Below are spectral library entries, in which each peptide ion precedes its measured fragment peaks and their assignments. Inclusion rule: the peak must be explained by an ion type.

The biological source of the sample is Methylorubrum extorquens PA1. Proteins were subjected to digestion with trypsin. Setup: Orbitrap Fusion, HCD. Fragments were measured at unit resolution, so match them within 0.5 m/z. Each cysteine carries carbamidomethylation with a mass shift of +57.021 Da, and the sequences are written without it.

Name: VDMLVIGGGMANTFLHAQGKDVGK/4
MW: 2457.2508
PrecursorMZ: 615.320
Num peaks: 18
130.19 70 y1-NH3
215.15 120 b2
346.18 88 b3
431.30 77 a4
459.22 220 b4
470.25 165 y9++
527.08 71 y10++
558.35 150 b5
630.62 245 b13++
651.12 87 y12++
708.01 434 y13++
743.66 727 y14++
802.67 76 y8
809.32 131 y15++
866.31 236 y17++
894.77 999 y18++
951.06 149 y19++
1052.64 62 y10
Probability correct: 99%

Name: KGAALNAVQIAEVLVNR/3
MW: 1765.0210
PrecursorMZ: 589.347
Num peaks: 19
175.21 250 y1
289.22 180 y2
313.84 368 b7++
363.30 322 b8++
388.21 635 y3
427.24 182 b9++
501.31 504 y4
502.36 191 y4 isotope
519.66 322 b11++
600.43 448 y5
626.33 697 b7
627.47 226 b7 isotope
663.35 158 y12++
725.53 393 b8
729.40 809 y6
730.43 255 y6 isotope
800.55 999 y7
801.51 251 y7 isotope
853.51 554 b9
Probability correct: 99%

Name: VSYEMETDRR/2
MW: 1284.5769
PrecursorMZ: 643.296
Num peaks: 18
136.14 267 imm. Y
159.17 102 a2
175.08 603 y1
313.24 234 y2-H2O
331.19 999 y2
404.30 471 y6++
469.03 146 y7++
479.20 130 b4
480.22 55 b4 isotope
530.26 224 y4-NH3
547.37 91 y4 or b9-H2O++
593.74 147 y9++
610.31 73 b5
634.42 570 precursor-H2O++
955.47 123 b8
1099.48 48 y8
1111.44 139 b9
1169.56 129 y9-NH3
Probability correct: 99%

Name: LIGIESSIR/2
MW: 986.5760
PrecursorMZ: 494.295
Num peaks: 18
157.13 54 y1-H2O
175.16 72 y1
199.19 840 a2
227.24 252 b2
284.11 102 b3
375.25 33 y3
397.33 31 b4
462.24 138 y4
463.31 16 y4 isotope
591.37 273 y5
592.37 46 y5 isotope
704.47 39 y6
705.46 16 y6 isotope
744.44 34 y7-NH3
761.46 999 y7
762.55 241 y7 isotope
874.65 39 y8
875.47 18 y8 isotope
Probability correct: 99%

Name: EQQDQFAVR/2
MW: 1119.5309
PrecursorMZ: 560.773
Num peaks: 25
158.16 49 y1-NH3
175.18 511 y1
257.18 174 y2-NH3
258.08 271 b2
274.17 462 y2
345.18 882 y3
368.11 307 b3-H2O or y6++
423.35 255 y7-H2O++
432.48 130 y7++
483.15 242 b4-H2O
492.27 999 y4
493.36 149 y4 isotope
602.30 83 y5-H2O
603.36 213 y5-NH3
611.36 53 b5-H2O
620.43 556 y5
621.34 132 y5 isotope
718.37 143 y6-NH3
735.54 837 y6
736.50 161 y6 isotope
758.30 83 b6-H2O
846.51 241 y7-NH3
847.50 93 y7-NH3 isotope
863.47 750 y7
864.42 279 y7 isotope
Probability correct: 99%